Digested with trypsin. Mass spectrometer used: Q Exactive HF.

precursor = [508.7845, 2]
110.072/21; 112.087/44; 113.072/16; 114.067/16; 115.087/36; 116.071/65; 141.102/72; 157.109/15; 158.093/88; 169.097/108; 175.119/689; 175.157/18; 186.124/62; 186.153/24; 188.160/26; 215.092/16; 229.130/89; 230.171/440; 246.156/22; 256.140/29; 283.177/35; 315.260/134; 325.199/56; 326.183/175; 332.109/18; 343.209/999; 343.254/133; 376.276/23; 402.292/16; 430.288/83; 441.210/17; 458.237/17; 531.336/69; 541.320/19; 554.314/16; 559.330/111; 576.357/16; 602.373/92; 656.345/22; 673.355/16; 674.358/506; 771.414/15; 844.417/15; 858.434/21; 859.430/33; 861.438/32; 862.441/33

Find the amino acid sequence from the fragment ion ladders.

Precursor (2+) at m/z 508.7845: neutral mass 1015.554 Da.

y-ion ladder, read starting at the C-terminus, from H2O plus a proton (19.018):
y1 175.119: +156.101 = R
y2 246.156: +71.037 = A
y3 343.209: +97.053 = P
y4 458.237: +115.028 = D
Last y -> MH+ (whole peptide): 558.32 = an unread stretch

Starting from a proton (1.007), the b series reads from the N-terminus:
b1 343.254: +342.247 = L/I with the terminal +229.16
b2 430.288: +87.034 = S
b3 559.330: +129.042 = E
b4 674.358: +115.028 = D
b5 771.414: +97.056 = P
From the final b ion to the whole peptide (MH+ minus water): 227.14 = maybe A + R, or L/I + N, or Q + V; order not shown

Assigned peptide (tmt)-ISEDPAR, theoretical mass 1015.550 Da. Telling L from I takes more than these masses.

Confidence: probable
Identified fragments: 175.119: y1, 246.156: y2, 343.209: y3, 458.237: y4, 343.254: b1, 430.288: b2, 559.330: b3, 674.358: b4, 771.414: b5, 157.109: y1-H2O, 158.093: y1-NH3, 229.130: y2-NH3, 325.199: y3-H2O, 326.183: y3-NH3, 441.210: y4-NH3, 541.320: b3-H2O, 656.345: b4-H2O, 315.260: a1, 402.292: a2, 531.336: a3, 141.102: internal PA-CO, 169.097: internal PA, 332.109: internal SED, 112.087: immonium R-NH3, 230.171: tag ion